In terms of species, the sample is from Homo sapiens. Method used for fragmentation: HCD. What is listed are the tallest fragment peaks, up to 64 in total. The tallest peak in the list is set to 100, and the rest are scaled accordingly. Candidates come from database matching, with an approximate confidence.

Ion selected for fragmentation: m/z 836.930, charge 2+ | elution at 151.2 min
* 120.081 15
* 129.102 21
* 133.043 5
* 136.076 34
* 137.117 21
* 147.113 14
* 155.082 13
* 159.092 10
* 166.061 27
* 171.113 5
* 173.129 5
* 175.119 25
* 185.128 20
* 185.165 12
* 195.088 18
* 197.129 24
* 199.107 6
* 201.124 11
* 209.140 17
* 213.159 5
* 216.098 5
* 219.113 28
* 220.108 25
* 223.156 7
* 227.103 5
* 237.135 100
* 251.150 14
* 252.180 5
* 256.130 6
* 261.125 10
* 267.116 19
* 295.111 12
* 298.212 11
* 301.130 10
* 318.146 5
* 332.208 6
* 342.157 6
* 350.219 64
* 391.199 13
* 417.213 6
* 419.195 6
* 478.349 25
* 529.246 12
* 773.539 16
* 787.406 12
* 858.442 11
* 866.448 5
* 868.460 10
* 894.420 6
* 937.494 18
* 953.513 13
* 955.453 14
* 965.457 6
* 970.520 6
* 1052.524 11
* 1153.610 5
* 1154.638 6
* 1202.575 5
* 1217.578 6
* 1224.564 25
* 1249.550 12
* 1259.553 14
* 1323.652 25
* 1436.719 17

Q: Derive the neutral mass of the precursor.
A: The expression (m/z − 1.00728) × 2 evaluates to 1671.845 Da.

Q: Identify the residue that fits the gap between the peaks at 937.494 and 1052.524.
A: A difference of 115.030 is observed; it matches aspartate (D), residue mass 115.027.

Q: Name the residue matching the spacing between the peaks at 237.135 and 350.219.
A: The residue mass of leucine or isoleucine (L/I) is 113.084, which matches the gap of 113.084.

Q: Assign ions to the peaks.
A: 175.119 is y1, 866.448 is y7, 937.494 is y8, 1052.524 is y9, 1224.564 is y11, 1323.652 is y12, 1436.719 is y13, 787.406 is y14++, 237.135 is b2, 350.219 is b3, 332.208 is b3-H2O, 209.140 is a2, 133.043 is Imm-C(cam), 136.076 is Imm-Y

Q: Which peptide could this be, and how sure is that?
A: VHLVGDDAAC[Carbamidomethyl]IAYIR - firm, 99%